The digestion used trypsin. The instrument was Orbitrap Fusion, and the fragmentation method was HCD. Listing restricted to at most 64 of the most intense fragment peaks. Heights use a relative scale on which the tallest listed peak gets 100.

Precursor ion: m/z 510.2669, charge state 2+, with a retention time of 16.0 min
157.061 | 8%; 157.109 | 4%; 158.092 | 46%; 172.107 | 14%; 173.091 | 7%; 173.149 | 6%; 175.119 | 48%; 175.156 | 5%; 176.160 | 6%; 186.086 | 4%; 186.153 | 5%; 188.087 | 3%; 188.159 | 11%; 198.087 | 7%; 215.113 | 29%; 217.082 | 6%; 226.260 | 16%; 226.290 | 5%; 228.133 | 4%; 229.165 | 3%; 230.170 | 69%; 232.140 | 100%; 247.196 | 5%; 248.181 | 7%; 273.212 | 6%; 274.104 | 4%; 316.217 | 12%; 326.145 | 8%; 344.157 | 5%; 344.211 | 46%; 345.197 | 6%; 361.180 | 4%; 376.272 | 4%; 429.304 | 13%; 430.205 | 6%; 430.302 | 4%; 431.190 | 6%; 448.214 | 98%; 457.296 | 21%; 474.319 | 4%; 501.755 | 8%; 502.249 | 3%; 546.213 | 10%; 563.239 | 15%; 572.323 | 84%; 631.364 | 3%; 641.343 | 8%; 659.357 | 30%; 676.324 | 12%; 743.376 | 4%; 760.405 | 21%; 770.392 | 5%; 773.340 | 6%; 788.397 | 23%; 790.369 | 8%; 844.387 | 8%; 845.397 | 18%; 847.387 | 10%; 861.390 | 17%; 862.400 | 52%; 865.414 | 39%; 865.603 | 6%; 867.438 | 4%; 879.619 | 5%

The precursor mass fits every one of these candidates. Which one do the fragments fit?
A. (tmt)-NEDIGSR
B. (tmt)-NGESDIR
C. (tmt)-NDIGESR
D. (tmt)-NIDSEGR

The answer is D, (tmt)-NIDSEGR.

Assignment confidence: 0.99
Fragment annotation: y1-H2O 157.11, y1-NH3 158.09, y1 175.12, y2-NH3 215.11, internal SE 217.08, cleaved tag 230.17, y2 232.14, internal SEG 274.10, a1 316.22, y3-NH3 344.16, b1 344.21, y3 361.18, a2 429.30, y4-H2O 430.21, y4-NH3 431.19, y4 448.21, b2 457.30, parent-NH3^2 501.76, y5-NH3 546.21, y5 563.24, b3 572.32, b4-H2O 641.34, b4 659.36, y6 676.32, a5 760.41, b5-H2O 770.39, b5 788.40